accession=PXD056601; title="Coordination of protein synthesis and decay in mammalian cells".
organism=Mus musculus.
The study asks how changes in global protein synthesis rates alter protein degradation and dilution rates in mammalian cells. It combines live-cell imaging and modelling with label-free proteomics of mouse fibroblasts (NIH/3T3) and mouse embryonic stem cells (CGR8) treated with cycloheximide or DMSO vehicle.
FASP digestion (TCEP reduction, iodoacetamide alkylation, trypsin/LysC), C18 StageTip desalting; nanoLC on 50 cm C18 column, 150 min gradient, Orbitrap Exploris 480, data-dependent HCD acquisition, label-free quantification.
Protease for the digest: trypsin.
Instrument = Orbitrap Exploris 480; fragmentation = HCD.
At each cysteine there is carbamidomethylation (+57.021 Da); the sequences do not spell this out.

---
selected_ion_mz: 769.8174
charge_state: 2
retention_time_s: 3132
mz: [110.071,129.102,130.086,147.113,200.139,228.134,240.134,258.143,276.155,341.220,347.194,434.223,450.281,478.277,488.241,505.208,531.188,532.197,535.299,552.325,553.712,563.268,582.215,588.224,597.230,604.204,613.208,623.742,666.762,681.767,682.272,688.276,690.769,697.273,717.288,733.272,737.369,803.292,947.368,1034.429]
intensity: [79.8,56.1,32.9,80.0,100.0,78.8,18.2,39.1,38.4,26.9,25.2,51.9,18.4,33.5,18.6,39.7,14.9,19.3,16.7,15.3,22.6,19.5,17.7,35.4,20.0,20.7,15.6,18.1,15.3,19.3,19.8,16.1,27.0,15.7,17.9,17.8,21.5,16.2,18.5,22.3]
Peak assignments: 147.113 -> y1 +K; 276.155 -> y2 +E; 347.194 -> y3 +A; 434.223 -> y4 +S; 563.268 -> y5 +E; 531.188 -> y10²⁺; 228.134 -> b2 +NI; 341.220 -> b3 +I; 478.277 -> b4 +H; 535.299 -> b5 +G; 129.102 -> y1-H2O; 130.086 -> y1-NH3; 258.143 -> y2-H2O; 200.139 -> a2; 450.281 -> a4; 110.071 -> Imm-H
Call: NIIHGSDSVESAEK with an iron(III) ion in place of three protons (+52.911 Da); the site is not settled
Confidence: high, 90%
Observed mass: 1537.620 Da